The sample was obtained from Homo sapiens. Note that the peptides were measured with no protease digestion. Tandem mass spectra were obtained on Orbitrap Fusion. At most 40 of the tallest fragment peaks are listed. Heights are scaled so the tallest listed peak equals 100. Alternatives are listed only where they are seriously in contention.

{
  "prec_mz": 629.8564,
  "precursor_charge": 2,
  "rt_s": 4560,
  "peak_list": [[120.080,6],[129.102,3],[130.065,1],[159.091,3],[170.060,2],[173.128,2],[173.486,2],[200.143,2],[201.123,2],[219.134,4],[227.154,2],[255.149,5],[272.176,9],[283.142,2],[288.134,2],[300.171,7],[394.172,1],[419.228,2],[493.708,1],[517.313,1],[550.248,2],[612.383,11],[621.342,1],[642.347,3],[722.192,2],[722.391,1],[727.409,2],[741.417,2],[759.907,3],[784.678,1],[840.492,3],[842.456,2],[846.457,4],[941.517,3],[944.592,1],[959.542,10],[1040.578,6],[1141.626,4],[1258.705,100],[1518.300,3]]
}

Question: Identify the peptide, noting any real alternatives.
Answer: WLIEDGKVVTV
Chance of being right: 99%

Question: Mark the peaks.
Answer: 1258.71 -> precursor | 959.54 -> y9 | 272.18 -> a2 | 300.17 -> b2 | 1040.58 -> b9 | 846.46 -> y8 | 1141.63 -> b10 | 219.13 -> y2 | 941.52 -> b8 | 159.09 -> imm W | 201.12 -> y2-18 | 621.34 -> precursor-17^2